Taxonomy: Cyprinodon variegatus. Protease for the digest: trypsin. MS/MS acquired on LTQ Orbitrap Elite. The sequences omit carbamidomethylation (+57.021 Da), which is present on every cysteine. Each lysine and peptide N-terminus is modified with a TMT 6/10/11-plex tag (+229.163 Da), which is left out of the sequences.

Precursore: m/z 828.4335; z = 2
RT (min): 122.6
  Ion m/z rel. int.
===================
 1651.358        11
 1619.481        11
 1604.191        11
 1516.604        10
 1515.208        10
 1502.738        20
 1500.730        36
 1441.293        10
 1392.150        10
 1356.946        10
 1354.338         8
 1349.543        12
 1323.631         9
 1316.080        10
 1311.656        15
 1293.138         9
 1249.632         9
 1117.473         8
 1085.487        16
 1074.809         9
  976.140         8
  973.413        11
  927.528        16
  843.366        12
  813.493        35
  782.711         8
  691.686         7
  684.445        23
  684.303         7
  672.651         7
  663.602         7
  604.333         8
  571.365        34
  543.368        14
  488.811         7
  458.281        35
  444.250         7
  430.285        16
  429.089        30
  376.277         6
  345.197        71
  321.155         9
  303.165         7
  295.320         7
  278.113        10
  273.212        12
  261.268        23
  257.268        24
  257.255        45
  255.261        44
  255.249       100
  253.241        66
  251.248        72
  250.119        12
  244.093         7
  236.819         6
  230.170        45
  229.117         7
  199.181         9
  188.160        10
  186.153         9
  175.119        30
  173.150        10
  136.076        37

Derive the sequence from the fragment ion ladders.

For precursor m/z 828.4335 and charge 2+: neutral mass 1654.852 Da.

y series (read from the C-terminus; start 19.018, water plus a proton):
y1 175.119: +156.101 = R
y 843.366: +668.247 = an unassigned stretch
y 1085.487: +242.121 = a gap, perhaps E + L/I, or N + Q
y 1311.656: +226.169 = possibly L/I + L/I
From the final y ion to the whole peptide (MH+): 344.20 = D with the terminal +229.16

The b series goes from the N-terminus, and its starting value is a proton (1.007):
b1 345.197: +344.190 = D with the terminal +229.16
b2 458.281: +113.084 = L/I
b3 571.365: +113.084 = L/I
b4 684.445: +113.080 = L/I
b5 813.493: +129.048 = E
b6 927.528: +114.035 = N

Joining the ladders at b 927.528 and y 175.119: 554.22 = an unassigned stretch

Reading, N- to C-terminus: DLLLEN[gap 554.22]R (unresolved stretches are given as masses). L = Leu or Ile.

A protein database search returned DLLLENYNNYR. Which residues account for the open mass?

554.22 = YNNY (calculated 554.213)
The peptide's calculated mass is 1654.852 Da.

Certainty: very high
Peak annotations:
mz,ion
345.20,b1
230.17,intact tag
136.08,immonium Y
458.28,b2
813.49,b5
571.37,b3
175.12,y1
684.45,b4
1085.49,y8
430.29,a2
927.53,b6
1311.66,y10
543.37,a3
843.37,y6
321.16,y2-NH3